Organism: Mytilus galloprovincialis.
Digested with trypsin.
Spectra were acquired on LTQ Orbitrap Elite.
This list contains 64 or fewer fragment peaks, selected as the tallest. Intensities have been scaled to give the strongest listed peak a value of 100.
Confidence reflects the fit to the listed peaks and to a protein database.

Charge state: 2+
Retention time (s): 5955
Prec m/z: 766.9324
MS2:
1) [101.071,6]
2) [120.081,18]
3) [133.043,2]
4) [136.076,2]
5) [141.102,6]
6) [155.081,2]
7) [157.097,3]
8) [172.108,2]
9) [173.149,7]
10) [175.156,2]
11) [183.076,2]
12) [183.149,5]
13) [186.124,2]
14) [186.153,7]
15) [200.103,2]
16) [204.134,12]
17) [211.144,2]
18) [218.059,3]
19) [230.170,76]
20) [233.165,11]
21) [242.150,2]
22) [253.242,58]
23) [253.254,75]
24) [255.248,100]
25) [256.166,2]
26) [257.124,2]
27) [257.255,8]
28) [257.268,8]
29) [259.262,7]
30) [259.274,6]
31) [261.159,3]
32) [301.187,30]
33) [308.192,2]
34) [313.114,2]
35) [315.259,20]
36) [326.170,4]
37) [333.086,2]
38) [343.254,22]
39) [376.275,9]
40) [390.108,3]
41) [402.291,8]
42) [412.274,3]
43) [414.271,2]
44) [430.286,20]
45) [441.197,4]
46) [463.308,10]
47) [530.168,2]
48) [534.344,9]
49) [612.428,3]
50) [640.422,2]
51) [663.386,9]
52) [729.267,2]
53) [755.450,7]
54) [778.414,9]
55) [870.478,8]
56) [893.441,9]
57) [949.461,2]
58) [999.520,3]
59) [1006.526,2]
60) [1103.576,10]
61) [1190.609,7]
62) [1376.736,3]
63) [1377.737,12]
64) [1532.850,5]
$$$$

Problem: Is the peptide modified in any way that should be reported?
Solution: Reportable modification: yes; a TMT 6/10/11-plex tag on the N-terminus, deamidation on N5 and a TMT 6/10/11-plex tag on K10.

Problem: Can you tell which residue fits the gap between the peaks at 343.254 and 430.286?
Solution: Delta = 87.032; match: serine (S) (residue mass 87.032).

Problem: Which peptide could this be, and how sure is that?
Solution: (tmt)-LSPIN(deam)DEASK(tmt) - secure, 99%

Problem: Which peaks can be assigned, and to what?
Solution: 230.170 [tag ion], 315.259 [a1], 326.170 [int(PIN(deam))], 343.254 [b1], 376.275 [y1], 402.291 [a2], 412.274 [b2-H2O], 430.286 [b2], 441.197 [int(PIN(deam)D)], 463.308 [y2], 534.344 [y3], 612.428 [a4], 640.422 [b4], 663.386 [y4], 755.450 [b5], 778.414 [y5], 870.478 [b6], 893.441 [y6], 999.520 [b7], 1006.526 [y7], 1103.576 [y8], 1190.609 [y9], 1532.850 [parent]

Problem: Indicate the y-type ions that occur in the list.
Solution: y1, y2, y3, y4, y5, y6, y7, y8 and y9.